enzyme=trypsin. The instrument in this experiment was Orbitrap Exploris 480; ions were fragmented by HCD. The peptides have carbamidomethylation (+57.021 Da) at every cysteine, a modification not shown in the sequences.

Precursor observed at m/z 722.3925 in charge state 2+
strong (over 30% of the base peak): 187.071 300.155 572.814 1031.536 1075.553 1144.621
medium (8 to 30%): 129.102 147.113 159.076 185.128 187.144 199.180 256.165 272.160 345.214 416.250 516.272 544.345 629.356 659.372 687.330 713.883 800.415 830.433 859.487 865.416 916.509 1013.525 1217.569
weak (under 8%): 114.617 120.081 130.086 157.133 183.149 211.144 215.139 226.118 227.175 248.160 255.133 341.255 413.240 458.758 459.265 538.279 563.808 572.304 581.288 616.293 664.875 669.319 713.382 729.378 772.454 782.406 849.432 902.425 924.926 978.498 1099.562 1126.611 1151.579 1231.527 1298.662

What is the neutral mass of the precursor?
It comes to 1442.770 Da, via (m/z − 1.00728) × 2.

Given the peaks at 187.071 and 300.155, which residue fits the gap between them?
The gap comes to 113.084. The residue that fits is leucine or isoleucine (L/I), residue mass 113.084.

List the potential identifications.
DAILDGSIDKAPTK
Reliability: 99%
Runners-up: -

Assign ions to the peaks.
147.113 y1
248.160 y2
345.214 y3
416.250 y4
544.345 y5
659.372 y6
772.454 y7
859.487 y8
916.509 y9
458.758 y9^2
1031.536 y10
516.272 y10^2
1144.621 y11
572.814 y11^2
629.356 y12^2
664.875 y13^2
187.071 b2
300.155 b3
413.240 b4
1099.562 b11
129.102 y1-H2O
130.086 y1-NH3
1013.525 y10-H2O
1126.611 y11-H2O
563.808 y11-H2O^2
159.076 a2
272.160 a3
713.382 parent-H2O^2
157.133 internal-AI-CO
185.128 internal-AI
199.180 internal-IL-CO
227.175 internal-IL
713.883 parent-H2O^2 M+1

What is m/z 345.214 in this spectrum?
m/z 345.214 = y3; the last 3 residues (PTK), charge 1+.

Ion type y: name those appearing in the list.
y1, y2, y3, y4, y5, y6, y7, y8, y9, y10, y11, y12 and y13.

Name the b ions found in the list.
b2, b3, b4 and b11.

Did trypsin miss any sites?
1, located after K10.